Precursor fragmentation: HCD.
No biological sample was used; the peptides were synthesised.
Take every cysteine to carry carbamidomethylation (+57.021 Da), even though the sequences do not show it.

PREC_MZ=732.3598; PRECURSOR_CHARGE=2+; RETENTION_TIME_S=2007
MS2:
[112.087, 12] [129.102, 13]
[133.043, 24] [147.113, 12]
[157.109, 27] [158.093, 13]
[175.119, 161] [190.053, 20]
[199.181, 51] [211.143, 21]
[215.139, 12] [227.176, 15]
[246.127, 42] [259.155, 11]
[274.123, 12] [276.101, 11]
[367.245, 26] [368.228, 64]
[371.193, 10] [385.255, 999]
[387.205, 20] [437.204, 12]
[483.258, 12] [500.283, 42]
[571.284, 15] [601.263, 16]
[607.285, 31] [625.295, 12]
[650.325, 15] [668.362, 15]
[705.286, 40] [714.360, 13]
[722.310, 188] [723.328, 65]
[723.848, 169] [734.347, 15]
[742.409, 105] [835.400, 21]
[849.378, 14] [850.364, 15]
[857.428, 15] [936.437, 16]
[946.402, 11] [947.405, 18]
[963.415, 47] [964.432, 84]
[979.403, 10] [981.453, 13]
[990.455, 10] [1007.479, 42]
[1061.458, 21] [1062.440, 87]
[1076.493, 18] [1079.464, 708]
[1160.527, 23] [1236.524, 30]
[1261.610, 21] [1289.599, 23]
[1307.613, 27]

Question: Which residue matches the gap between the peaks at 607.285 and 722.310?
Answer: For a gap of 115.025, the match is aspartate (D), with residue mass 115.027.

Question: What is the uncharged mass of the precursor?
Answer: Applying (m/z − 1.00728) × 2 yields 1462.705 Da.

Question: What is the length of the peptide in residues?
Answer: It contains 12 residues.

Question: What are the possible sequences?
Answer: RFSSEDLEDPLR (almost certain)

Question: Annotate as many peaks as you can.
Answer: Imm-R-NH3 = 112.087; y1-H2O = 157.109; y1-NH3 = 158.093; y1 = 175.119; int PL = 211.143; y3-H2O = 367.245; y3-NH3 = 368.228; y3 = 385.255; y4-NH3 = 483.258; y4 = 500.283; b5 = 607.285; b6-NH3 = 705.286; b6 = 722.310; prec-NH3 2+ = 723.848; y6 = 742.409; b7 = 835.400; y7 = 857.428; a8 = 936.437; b8-NH3 = 947.405; b8 = 964.432; b9-H2O = 1061.458; b9-NH3 = 1062.440; b9 = 1079.464; a11 = 1261.610; b11 = 1289.599; y11 = 1307.613